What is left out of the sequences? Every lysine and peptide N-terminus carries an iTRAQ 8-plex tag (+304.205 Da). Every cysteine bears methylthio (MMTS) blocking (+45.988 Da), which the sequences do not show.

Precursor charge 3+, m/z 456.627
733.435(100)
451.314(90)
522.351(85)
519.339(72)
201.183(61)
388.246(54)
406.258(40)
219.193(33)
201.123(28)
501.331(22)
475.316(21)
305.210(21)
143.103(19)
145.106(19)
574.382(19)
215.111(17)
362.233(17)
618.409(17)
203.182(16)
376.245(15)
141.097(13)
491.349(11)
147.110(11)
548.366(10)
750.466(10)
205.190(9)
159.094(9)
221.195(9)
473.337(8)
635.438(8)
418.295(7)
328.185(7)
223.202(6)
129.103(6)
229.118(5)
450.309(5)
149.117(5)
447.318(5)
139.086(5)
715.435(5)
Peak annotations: 733.435 is b4, 451.314 is y1, 522.351 is y2, 519.339 is b2, 406.258 is b1, 201.123 is internal DI-CO, 501.331 is b2-H2O, 305.210 is whole tag, 618.409 is b3, 491.349 is a2, 750.466 is y4, 635.438 is y3, 328.185 is internal LVD, 229.118 is internal DI, 715.435 is b4-H2O
What it could be:
1. TLVDIAK - 95%
Molecular formula: C48[13C]14H110N14[15N]2O17 | Calculated monoisotopic mass: 1366.8645 Da | Matched intensity: 57% | Backbone bonds with an ion: 6 of 6 | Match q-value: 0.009 | Residues the ladder does not order: none

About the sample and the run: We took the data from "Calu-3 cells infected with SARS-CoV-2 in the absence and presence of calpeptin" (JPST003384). This sample is of Homo sapiens origin. Sample details: strain: Calu-3; material: cells. Proteolytic enzyme: trypsin. Instrument of acquisition: TripleTOF 5600.